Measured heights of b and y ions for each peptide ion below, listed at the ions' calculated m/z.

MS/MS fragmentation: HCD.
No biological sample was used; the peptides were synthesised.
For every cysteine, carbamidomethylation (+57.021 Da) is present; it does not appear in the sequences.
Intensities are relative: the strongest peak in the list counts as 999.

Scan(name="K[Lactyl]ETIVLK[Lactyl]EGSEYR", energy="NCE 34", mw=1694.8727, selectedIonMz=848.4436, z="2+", masses=np.array([175.119, 330.166, 338.182, 431.214, 467.225, 544.298, 554.257, 611.278, 633.340, 643.366, 740.321, 756.450, 940.437, 1053.521, 1152.589, 1265.674, 1366.721, 1495.764]), heights=np.array([112, 451, 200, 636, 25, 89, 41, 371, 82, 53, 384, 15, 592, 990, 999, 321, 660, 106]), annotation=["y1", "b2", "y2", "b3", "y3", "b4", "y4", "y5", "y10++", "b5", "y6", "b6", "y7", "y8", "y9", "y10", "y11", "y12"])

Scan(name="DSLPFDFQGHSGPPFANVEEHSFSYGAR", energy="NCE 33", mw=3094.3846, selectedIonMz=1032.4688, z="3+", masses=np.array([175.119, 203.066, 303.178, 316.150, 413.203, 462.720, 466.241, 553.273, 591.762, 641.297, 693.310, 698.318, 700.341, 787.373, 855.897, 904.424, 924.432, 976.450, 1044.980, 1053.475, 1073.490, 1182.517, 1281.586, 1390.628, 1395.629, 1466.666, 1482.665, 1613.734, 1710.787, 1807.840]), heights=np.array([552, 514, 171, 120, 63, 192, 210, 371, 95, 104, 158, 88, 470, 999, 80, 381, 848, 177, 180, 526, 164, 864, 221, 120, 332, 288, 178, 82, 110, 212]), annotation=["y1", "b2", "y3", "b3", "b4", "y8++", "y4", "y5", "y10++", "y11++", "b13++", "y12++", "y6", "y7", "y15++", "y16++", "y8", "y18++", "y19++", "y9", "y20++", "y10", "y11", "y25++", "y12", "y13", "b14", "y14", "y15", "y16"])

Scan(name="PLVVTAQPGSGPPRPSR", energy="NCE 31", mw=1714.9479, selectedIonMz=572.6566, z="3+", masses=np.array([175.119, 211.144, 310.213, 355.209, 359.204, 409.281, 455.746, 504.273, 568.302, 581.366, 603.821, 654.344, 703.879, 709.410, 709.424, 753.413, 766.432, 809.955, 853.464, 910.485, 950.531, 1007.538, 1007.552]), heights=np.array([221, 918, 443, 39, 79, 127, 23, 416, 153, 14, 303, 874, 811, 45, 45, 999, 8, 200, 24, 17, 3, 85, 85]), annotation=["y1", "b2", "b3", "y6++", "y3", "b4", "y9++", "y10++", "y11++", "b6", "y12++", "y13++", "y14++", "y6", "b7", "y15++", "y7", "y16++", "y8", "y9", "b10", "y10", "b11"])